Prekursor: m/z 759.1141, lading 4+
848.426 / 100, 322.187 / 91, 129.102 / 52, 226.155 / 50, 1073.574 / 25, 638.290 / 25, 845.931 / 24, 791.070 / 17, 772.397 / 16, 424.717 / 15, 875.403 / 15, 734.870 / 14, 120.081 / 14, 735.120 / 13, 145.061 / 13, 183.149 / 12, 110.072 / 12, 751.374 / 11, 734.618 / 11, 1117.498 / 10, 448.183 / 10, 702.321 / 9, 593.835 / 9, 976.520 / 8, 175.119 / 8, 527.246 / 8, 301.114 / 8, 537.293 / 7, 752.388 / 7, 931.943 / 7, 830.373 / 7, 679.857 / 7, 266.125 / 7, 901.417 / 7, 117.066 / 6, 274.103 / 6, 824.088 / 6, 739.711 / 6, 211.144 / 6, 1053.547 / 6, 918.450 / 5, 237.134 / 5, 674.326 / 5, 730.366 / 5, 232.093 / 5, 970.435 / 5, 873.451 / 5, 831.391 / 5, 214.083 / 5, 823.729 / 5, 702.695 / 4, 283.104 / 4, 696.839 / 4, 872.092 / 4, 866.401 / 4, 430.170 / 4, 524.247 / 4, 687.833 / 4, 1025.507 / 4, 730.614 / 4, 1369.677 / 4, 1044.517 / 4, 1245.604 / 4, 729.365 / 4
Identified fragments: y1 175.119; y2 322.187; y4 524.247; y5 638.290; y6 751.374; y7 848.426; y7 2+ 424.717; y8 976.520; y9 1073.574; y9 2+ 537.293; y10 2+ 593.835; y12 2+ 679.857; y14 2+ 772.397; y15 2+ 845.931; y21 3+ 823.729; b2 145.061; b3 232.093; b7 702.321; b8 830.373; b9 901.417; y19-H3PO4 2+ 1053.547; b3-H2O 214.083; b4-H2O 301.114; b5-H2O 448.183; b10-H3PO4 970.435; b11-H3PO4 1117.498; b12-H3PO4 1245.604; b13-H3PO4 2+ 696.839; b17-H3PO4 2+ 875.403; b18-H3PO4 2+ 931.943; b20-H3PO4 2+ 1044.517; a2 117.066; a7 674.326; precursor-H3PO4 4+ 734.618; internal LP-CO 183.149; internal LP 211.144; internal PK 226.155; internal VH 237.134; internal HQ 266.125; internal PINSD 527.246; imm. H 110.072; imm. F 120.081; precursor-H3PO4 4+ iso1 734.870; precursor-H3PO4 4+ iso2 735.120; y6 iso1 752.388
Assignment: SGSSFVHQAS(ph)FKFGQGDLPKPINSDFR
Assignment confidence: 99%
Other possibilities: none
Mods: phosphorylation on S10
Chemical formula: C133H198N37O43P
Error: +3.0 ppm
Explained intensity: 81%
Bond coverage: 18 of 26
Organism: Homo sapiens
Observed mass: 3032.427 Da

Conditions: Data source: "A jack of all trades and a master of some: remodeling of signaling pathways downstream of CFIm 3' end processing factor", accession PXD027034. The sample originates from Homo sapiens. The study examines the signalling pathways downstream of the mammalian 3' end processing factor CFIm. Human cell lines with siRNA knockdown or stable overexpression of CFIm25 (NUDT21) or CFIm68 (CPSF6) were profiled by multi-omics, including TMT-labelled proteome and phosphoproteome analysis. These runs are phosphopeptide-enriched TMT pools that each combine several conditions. The instrument was Q Exactive HF.